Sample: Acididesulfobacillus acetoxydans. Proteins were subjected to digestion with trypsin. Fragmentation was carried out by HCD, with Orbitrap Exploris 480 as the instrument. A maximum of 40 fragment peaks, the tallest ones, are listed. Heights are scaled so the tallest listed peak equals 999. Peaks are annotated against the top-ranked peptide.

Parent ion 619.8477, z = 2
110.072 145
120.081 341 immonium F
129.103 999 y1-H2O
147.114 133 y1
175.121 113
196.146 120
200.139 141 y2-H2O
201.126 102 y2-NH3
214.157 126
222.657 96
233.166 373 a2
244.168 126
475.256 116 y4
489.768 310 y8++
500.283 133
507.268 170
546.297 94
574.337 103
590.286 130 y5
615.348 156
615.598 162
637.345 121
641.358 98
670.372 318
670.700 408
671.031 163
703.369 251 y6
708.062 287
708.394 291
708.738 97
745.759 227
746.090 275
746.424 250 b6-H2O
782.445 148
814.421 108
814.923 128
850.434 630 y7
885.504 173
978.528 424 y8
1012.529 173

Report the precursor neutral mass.
That works out to 1237.681 Da: (m/z − 1.00728) × 2.

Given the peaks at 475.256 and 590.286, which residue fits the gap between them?
The separation is 115.030, consistent with aspartate (D) at residue mass 115.027.

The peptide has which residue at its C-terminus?
Lysine, i.e. K.

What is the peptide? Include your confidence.
FLKFLDEQAK
Chance of being right: 99%

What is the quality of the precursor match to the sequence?
The calculated m/z comes out at 619.8426, for an error of +8.2 ppm.